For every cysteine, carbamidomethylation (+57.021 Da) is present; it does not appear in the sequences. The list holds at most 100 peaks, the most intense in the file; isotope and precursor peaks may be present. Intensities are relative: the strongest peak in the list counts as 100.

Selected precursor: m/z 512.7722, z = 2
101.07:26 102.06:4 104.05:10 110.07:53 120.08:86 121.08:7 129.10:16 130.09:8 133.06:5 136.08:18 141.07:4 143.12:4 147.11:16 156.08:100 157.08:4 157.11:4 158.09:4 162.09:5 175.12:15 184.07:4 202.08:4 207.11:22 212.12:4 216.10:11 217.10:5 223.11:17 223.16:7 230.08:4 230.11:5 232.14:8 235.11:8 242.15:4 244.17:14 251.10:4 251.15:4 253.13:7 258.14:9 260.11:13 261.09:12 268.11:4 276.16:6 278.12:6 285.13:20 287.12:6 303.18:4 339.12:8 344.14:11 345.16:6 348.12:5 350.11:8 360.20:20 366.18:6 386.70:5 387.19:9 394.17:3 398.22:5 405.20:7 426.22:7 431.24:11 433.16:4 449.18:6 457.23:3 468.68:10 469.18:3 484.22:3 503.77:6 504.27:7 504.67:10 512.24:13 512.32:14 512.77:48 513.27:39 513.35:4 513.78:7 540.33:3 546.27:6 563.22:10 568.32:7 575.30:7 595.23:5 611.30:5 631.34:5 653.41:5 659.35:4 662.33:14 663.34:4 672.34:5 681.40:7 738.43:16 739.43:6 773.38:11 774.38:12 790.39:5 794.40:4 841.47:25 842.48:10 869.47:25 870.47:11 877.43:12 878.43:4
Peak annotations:
y(1)+	156.08
imm(H)	110.07
p++	512.77
imm(Q)	101.07
a(8)+	841.47
b(8)+	869.47
b(7)+	738.43
b(8)+ isotope	870.47
y(3)+	344.14
a(8)+ isotope	842.48
imm(M)	104.05
p-H2O++ isotope	504.27
b(5)+	568.32
b(6)+	681.40
b(7)+ isotope	739.43
p-H2O++	503.77
y(2)+	287.12
a(6)+	653.41
y(1)+ isotope	157.08
a(5)+	540.33
y(4)+	457.23
First choice: RPSQVIGMH
Assignment confidence: highly likely, 95%
Formula: C43H73N15O12S
Calculated mass: 1023.5284 Da
Matched intensity: 35%
Backbone bonds with an ion: 4 of 8
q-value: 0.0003
Precursor neutral mass: 1023.530 Da
Order not fixed by the main ion series: R1-V5

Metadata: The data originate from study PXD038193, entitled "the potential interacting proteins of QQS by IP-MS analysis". Material from Arabidopsis thaliana was analysed. The sample: material: anthers; time: flower stage 12-15; genotype: wild type; extract: anti-FLAG immunoprecipitation. Digestion of the proteins employed trypsin. Fragment spectra were generated by HCD and measured on LTQ.